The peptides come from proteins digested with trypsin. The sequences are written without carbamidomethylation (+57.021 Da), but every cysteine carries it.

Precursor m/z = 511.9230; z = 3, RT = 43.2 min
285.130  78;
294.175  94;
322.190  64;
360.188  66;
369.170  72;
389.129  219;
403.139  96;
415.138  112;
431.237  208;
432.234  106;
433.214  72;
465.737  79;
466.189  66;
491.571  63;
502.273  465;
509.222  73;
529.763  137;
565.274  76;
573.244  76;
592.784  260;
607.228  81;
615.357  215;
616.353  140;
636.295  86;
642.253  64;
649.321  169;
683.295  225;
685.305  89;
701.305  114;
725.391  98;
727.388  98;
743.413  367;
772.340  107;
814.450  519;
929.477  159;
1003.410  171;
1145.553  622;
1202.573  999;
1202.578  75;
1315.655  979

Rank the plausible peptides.
AFLGSEDAQLAHFK
Probability correct: 99%

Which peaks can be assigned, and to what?
internal HF (285.130) | internal GSED (389.129) | y3 (431.237) | y4 (502.273) | y9(2+) (529.763) | y11-18(2+) (592.784) | y5 (615.357) | y12-18(2+) (649.321) | y6 (743.413) | y7 (814.450) | y8 (929.477) | y10 (1145.553) | y11 (1202.578) | y12 (1315.655)

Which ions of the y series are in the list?
y3, y4, y5, y6, y7, y8, y9, y10, y11 and y12.